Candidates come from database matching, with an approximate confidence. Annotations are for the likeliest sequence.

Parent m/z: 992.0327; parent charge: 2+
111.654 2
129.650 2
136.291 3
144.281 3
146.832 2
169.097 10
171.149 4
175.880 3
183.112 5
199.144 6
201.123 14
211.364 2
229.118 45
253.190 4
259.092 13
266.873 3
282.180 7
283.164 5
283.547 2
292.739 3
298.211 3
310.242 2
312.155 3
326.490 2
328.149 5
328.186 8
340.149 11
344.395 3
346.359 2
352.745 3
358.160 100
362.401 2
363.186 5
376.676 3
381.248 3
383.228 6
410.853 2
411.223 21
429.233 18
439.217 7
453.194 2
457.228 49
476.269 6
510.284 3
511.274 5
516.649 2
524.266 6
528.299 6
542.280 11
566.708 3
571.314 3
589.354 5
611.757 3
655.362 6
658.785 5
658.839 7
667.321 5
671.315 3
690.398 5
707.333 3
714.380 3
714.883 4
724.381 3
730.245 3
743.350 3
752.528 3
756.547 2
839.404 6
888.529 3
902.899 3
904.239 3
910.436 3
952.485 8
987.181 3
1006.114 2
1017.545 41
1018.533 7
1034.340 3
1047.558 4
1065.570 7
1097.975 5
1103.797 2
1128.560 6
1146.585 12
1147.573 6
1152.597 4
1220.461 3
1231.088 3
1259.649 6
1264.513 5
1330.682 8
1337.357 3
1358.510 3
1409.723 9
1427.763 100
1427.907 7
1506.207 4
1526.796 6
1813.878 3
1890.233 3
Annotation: 363.186 (y3 +SEK), 476.269 (y4 +L), 589.354 (y5 +L), 690.398 (y6 +T), 1017.545 (y9 +PTE), 1146.585 (y10 +E), 1427.763 (y13 +PAL), 714.380 (y13²⁺), 229.118 (b2 +VE), 358.160 (b3 +E), 457.228 (b4 +V), 724.381 (b7 +VPA), 1128.560 (y10-H2O), 340.149 (b3-H2O), 439.217 (b4-H2O), 201.123 (a2), 429.233 (a4), 169.097 (int. PA), 171.149 (int. VV-CO), 199.144 (int. VV), 259.092 (int. EE), 282.180 (int. PAL), 328.149 (int. EPT), 328.186 (int. EVV), 381.248 (int. VPAL), 411.223 (int. PALE), 542.280 (int. PTETL), 655.362 (int. PTETLL), 714.883 (y13²⁺ 13C)
Rank 1: VEEVVPALEPTETLLSEK
Confidence in the match: 99%
Other contenders: none
Share of listed intensity explained: 67%
Protein: Bcl-2-like protein 13 (BCL2L13, Q9BXK5)
Observed mass: 1982.051 Da
Order not fixed by the main ion series: V1-E2, P6-A7, P10-E12, S16-K18

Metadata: Organism of origin: Homo sapiens. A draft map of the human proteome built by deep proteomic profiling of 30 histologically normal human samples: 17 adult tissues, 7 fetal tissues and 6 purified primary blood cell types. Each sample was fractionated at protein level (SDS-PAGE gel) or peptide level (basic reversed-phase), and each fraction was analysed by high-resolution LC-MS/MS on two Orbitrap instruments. Sample conditions: clinical group: histologically normal; time: adult; material: retina; extract: basic reversed-phase peptide fractionation; method: basic reversed-phase fractionation, LTQ Orbitrap Elite; fraction: 04. Fragmentation | HCD.